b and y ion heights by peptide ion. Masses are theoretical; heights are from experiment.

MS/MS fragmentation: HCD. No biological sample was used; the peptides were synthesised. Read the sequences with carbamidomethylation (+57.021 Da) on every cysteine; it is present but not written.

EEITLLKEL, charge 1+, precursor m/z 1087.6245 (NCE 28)
259.09 8 b2
372.18 15 b3
389.24 54 y3
473.22 43 b4
502.32 33 y4
586.31 82 b5
615.41 10 y5
699.39 50 b6
716.46 17 y6
829.54 15 y7
956.53 100 b8

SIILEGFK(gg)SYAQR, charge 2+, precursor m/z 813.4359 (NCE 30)
175.12 10 y1
201.12 52 b2
303.18 5 y2
314.21 50 b3
374.21 14 y3
427.29 10 b4
535.77 12 y8 2+
537.28 13 y4
600.29 8 y9 2+
624.31 35 y5
656.84 25 y10 2+
713.38 14 y11 2+
866.45 26 y6
1013.52 23 y7
1070.54 100 y8
1199.58 63 y9
1312.66 43 y10
1425.75 12 y11

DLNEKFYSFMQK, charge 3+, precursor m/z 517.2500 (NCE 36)
136.08 100 Imm-Y
147.11 30 y1
229.12 22 b2
275.17 25 y2
343.16 13 b3
406.21 43 y3
472.20 9 b4
499.23 4 b8 2+
539.77 12 y8 2+
553.28 30 y4
640.31 57 y5
661.32 15 y10 2+
747.37 19 b6
803.38 46 y6
950.44 52 y7
1078.54 12 y8

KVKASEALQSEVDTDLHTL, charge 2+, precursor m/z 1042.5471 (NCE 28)
370.21 2 y3
483.29 1 y4
714.41 1 b7
814.39 1 y7
827.50 2 b8
926.48 5 b17 2+
928.97 2 y17 2+
955.56 2 b9
977.00 5 b18 2+
978.50 1 y18 2+
1042.51 100 y9

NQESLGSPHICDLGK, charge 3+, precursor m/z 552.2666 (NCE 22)
243.11 32 b2
317.22 7 y3
372.15 8 b3
459.18 1 b4
470.24 8 y8 2+
513.76 6 y9 2+
542.27 44 y10 2+
592.28 3 y5
598.81 17 y11 2+
642.32 62 y12 2+
669.79 3 b12 2+
705.36 2 y6
706.85 100 y13 2+
770.87 1 y14 2+
939.47 5 y8